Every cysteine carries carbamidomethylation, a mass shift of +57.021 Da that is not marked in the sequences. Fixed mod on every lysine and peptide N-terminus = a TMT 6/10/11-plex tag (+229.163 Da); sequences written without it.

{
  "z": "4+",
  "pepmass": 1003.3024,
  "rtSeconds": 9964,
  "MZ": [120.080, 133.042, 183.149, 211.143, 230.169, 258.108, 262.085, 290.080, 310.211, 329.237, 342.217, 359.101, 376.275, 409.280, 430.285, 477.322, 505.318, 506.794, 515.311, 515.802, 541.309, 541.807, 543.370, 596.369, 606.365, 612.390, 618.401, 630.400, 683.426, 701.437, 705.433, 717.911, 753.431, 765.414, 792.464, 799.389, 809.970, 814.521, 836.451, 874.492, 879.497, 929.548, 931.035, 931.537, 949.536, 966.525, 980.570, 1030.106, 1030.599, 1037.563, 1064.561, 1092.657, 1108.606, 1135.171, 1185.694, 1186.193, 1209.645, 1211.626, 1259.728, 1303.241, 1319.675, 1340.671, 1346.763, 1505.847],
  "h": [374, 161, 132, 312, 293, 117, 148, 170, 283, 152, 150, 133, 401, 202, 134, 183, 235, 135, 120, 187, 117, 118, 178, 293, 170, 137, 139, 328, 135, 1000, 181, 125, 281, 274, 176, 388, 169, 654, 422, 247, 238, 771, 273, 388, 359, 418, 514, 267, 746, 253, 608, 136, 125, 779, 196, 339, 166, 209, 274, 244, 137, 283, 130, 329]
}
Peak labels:
376.28: y1 +K
477.32: y2 +T
606.37: y3 +E
1092.66: y5 +KE
596.37: y6 2+ +V
717.91: y8 2+ +QD
1505.85: y9 +A
753.43: y9 2+
809.97: y10 2+ +L
874.49: y11 2+ +E
931.04: y12 2+ +L
980.57: y13 2+ +V
1030.11: y14 2+ +V
1135.17: y16 2+ +PL
1185.69: y17 2+ +T
329.24: b1 +V
430.29: b2 +T
543.37: b3 +L
630.40: b4 +S
701.44: b5 +A
814.52: b6 +L
929.55: b7 +D
1030.60: b8 +T
1319.68: b10 +CE
612.39: b4-H2O
683.43: b5-H2O
183.15: int PL-CO
211.14: int PL
262.09: int TC
290.08: int CE
310.21: int PLV
409.28: int PLVV
120.08: immonium F
133.04: immonium C(cam)
230.17: whole tag
931.54: y12 2+ isotope
1186.19: y17 2+ isotope
Putative peptide: VTLSALDTCESSFTPLVVLELAQDVKEETK
Reliability: 0.99
Modified residues: only the fixed ones
Precursor error: +0.4 ppm
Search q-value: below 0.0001
Organism: Felis catus
Looks chimeric with: LCYVALDFEQEMATAASSSSLEK (3+, m/z 1003.50): y2 505.32, y3 618.40, y4 705.43, b4 765.41, y5 792.46, b5 836.45, y6 879.50, b6 949.54, y7 966.53, y8 1037.56, b7 1064.56, y9 1108.61, y10 1209.65, b8 1211.63, b9 1340.67

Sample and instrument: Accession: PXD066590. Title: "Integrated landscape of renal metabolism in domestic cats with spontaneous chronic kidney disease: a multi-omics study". The sample is from Felis catus. Experimental condition: material: kidney cortex. Protein digestion was performed with trypsin. The mass spectrometer used for acquisition was Orbitrap Fusion Lumos.